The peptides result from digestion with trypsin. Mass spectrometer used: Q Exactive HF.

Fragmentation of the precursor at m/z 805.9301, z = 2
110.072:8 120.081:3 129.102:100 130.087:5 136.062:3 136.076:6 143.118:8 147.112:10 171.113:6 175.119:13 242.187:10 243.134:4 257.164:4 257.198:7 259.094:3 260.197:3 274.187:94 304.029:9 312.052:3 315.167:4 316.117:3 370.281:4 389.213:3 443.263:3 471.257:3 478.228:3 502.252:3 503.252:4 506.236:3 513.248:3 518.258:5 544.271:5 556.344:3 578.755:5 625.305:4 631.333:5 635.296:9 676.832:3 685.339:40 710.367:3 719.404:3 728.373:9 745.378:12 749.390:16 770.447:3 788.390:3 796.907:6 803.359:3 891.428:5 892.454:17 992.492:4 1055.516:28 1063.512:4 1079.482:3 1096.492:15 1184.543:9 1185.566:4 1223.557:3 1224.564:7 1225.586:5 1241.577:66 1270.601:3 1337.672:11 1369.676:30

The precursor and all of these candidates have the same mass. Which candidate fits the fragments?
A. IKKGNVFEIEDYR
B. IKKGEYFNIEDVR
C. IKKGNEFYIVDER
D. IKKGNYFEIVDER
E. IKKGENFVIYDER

Pick B, IKKGEYFNIEDVR. b and y ions matched in the spectrum: 8 for A, 18 for B, 10 for C, 10 for D and 10 for E.

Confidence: 99%
Peak assignments: 120.081 -> imm. F; 136.076 -> imm. Y; 175.119 -> y1; 242.187 -> b2; 243.134 -> internal IE; 257.164 -> y2-17; 257.198 -> internal KK; 274.187 -> y2; 315.167 -> internal KGE; 370.281 -> b3; 389.213 -> y3; 443.263 -> internal KKGE; 478.228 -> internal KGEY; 518.258 -> y4; 556.344 -> b5; 631.333 -> y5; 676.832 -> y11-17^2; 685.339 -> y11^2; 710.367 -> b12-17^2; 719.404 -> b6; 745.378 -> y6; 749.390 -> y12^2; 892.454 -> y7; 1055.516 -> y8; 1184.543 -> y9; 1223.557 -> y10-18; 1224.564 -> y10-17; 1241.577 -> y10; 1337.672 -> b11; 1369.676 -> y11